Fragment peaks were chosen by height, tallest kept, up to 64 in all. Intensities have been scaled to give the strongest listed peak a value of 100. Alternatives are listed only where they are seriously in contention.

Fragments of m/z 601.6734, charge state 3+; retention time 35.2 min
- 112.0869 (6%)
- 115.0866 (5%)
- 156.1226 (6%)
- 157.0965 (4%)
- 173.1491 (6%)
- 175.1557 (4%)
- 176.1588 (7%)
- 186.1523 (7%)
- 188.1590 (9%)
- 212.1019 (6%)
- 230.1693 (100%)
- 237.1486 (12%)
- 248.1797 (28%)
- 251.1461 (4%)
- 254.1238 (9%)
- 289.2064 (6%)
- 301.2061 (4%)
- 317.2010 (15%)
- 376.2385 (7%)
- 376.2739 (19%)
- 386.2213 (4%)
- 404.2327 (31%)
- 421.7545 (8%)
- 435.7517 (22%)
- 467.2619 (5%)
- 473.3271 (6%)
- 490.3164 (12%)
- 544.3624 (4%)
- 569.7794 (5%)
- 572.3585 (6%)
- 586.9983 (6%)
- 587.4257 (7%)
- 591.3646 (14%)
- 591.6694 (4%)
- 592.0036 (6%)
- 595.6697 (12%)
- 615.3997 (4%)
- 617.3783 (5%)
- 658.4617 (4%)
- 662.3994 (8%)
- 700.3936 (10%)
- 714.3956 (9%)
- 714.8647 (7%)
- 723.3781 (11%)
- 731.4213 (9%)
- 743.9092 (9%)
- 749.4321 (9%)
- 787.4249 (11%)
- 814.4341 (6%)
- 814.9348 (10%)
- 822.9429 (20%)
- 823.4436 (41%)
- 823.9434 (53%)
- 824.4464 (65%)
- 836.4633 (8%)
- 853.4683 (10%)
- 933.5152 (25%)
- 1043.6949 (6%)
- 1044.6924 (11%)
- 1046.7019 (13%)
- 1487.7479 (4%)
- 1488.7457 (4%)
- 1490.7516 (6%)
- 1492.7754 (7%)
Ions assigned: 376.27 -> y1 +K(+229.16); 490.32 -> y2 +N; 591.36 -> y3 +T; 662.40 -> y4 +A; 749.43 -> y5 +S; 836.46 -> y6 +S; 933.52 -> y7 +P; 467.26 -> y7(2+); 700.39 -> y11(2+); 743.91 -> y12(2+) +S; 317.20 -> b1 +(+229.16)-S; 404.23 -> b2 +S; 714.40 -> b5 +PVN; 435.75 -> b6(2+) +R; 237.15 -> y2-NH3(2+); 731.42 -> y5-H2O; 386.22 -> b2-H2O; 853.47 -> b6-NH3; 289.21 -> a1; 376.24 -> a2; 595.67 -> parent-H2O(3+); 112.09 -> Imm-R-NH3; 230.17 -> cleaved tag
Sequence: (+229.16)-SSPVNRPSSATNK(+229.16), confident, 99%
Molecular formula: C70[13C]8H133N21[15N]2O25
Monoisotopic mass: 1802.0052 Da
Error: -3.8 ppm
Cleavages seen: 10 of 12
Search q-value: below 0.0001
Protein: E1A-binding protein p400 (Ep400, Q8CHI8)
Location: 720-732
Species: Mus musculus
Precursor neutral mass: 1801.998 Da
Residues the ladder does not order: P3-N5

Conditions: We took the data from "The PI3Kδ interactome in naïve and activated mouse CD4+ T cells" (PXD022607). The sample material stems from Mus musculus. The sample: material: CD4+ T cell blasts; extract: streptavidin affinity purification; mixed: p110δ-AviTag vs control pull-down, unstimulated vs TCR-stimulated. The protease here was trypsin. Tandem mass spectra were obtained on Q Exactive Plus by means of HCD fragmentation.